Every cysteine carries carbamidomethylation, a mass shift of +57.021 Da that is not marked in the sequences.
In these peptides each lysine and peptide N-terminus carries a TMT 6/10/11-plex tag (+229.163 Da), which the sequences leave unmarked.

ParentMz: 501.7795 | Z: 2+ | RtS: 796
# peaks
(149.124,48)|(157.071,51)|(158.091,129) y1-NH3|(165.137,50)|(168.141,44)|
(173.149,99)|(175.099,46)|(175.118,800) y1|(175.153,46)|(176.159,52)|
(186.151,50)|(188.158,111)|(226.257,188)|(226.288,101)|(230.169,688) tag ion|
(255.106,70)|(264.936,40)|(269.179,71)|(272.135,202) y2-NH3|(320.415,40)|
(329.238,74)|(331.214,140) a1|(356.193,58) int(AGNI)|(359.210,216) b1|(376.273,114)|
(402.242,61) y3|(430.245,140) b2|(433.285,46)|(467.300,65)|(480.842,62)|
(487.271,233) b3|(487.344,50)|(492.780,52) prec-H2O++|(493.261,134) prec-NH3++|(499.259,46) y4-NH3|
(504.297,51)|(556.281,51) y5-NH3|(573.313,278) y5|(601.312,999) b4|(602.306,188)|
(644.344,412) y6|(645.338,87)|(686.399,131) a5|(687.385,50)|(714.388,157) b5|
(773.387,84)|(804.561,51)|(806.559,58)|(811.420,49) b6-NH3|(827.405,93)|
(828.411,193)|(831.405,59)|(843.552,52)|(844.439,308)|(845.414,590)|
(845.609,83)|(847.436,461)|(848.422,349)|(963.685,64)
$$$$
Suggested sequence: EAGNINR
Confidence: 95%
PTMs: only the fixed ones | Precursor error: -1.2 ppm | Explained intensity: 53% | Backbone bonds with an ion: 6 of 6 | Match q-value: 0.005 | Protein match: Kinesin-like protein KIF15 (KIF15, Q9NS87) | Residues: 284-290 | Protein's organism: Homo sapiens

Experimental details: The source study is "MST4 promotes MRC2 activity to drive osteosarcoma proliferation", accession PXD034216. The sample under study is from Homo sapiens. Experimental condition: strain: SaOS-2; material: osteosarcoma cells; tmt mix: MST4 overexpression and empty vector control, three replicates each. For digestion, trypsin was used. MS/MS on Orbitrap Fusion, fragmentation by HCD.